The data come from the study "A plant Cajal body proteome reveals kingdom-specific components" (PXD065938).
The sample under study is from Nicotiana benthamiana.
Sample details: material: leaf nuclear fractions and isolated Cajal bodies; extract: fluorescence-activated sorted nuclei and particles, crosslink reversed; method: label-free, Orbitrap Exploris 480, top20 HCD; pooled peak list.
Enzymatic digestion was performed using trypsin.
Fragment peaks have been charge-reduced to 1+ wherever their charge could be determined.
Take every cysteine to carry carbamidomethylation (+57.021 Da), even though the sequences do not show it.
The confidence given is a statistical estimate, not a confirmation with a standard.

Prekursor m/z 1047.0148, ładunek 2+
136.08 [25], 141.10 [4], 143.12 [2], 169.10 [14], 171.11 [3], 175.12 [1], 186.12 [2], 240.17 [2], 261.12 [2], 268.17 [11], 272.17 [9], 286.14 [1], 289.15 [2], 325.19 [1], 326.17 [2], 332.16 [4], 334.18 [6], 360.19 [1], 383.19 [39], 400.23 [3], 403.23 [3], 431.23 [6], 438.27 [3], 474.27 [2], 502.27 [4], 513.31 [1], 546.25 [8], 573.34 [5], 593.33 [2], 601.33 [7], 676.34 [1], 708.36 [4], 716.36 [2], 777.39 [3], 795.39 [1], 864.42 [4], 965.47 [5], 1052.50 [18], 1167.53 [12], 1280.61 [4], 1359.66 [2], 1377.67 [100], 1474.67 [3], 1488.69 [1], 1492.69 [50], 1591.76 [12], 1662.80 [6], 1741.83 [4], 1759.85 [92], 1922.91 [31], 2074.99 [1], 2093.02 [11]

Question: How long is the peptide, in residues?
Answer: Length: 19 residues.

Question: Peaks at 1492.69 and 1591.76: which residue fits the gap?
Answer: It works out to 99.07, which fits valine (V) (residue mass 99.07).

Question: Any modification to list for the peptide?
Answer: Yep: dioxidation on M15.

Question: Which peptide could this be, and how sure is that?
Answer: GIYPAVDPLDSTSTM[Dioxidation]LQPR [90%]

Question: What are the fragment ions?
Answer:
- 175.12: y1
- 272.17: y2
- 400.23: y3
- 513.31: y4
- 676.34: y5
- 777.39: y6
- 864.42: y7
- 965.47: y8
- 1052.50: y9
- 1167.53: y10
- 1280.61: y11
- 1377.67: y12
- 1492.69: y13
- 1591.76: y14
- 1662.80: y15
- 1759.85: y16
- 1922.91: y17
- 171.11: b2
- 334.18: b3
- 431.23: b4
- 502.27: b5
- 601.33: b6
- 716.36: b7
- 1359.66: y12-H2O
- 1474.67: y13-H2O
- 1741.83: y16-H2O
- 143.12: a2
- 403.23: a4
- 474.27: a5
- 573.34: a6
- 2093.02: prec
- 141.10: int. PA-CO
- 169.10: int. PA
- 261.12: int. YP
- 268.17: int. PAV
- 286.14: int. AVD
- 326.17: int. DPL
- 332.16: int. YPA
- 383.19: int. PAVD
- 593.33: int. PAVDPL
- 136.08: immonium Y

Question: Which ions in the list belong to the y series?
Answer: y1, y2, y3, y4, y5, y6, y7, y8, y9, y10, y11, y12, y13, y14, y15, y16 and y17.

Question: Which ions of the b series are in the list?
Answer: b2, b3, b4, b5, b6 and b7.

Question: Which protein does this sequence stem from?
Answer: ATP synthase subunit beta, chloroplastic (atpB, Q3C1J5, Nicotiana sylvestris), residues 360 to 378; the same sequence is also encoded elsewhere (other genes: 1).

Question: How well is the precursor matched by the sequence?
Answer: theoretical_mz=1047.0146; error=+0.2 ppm.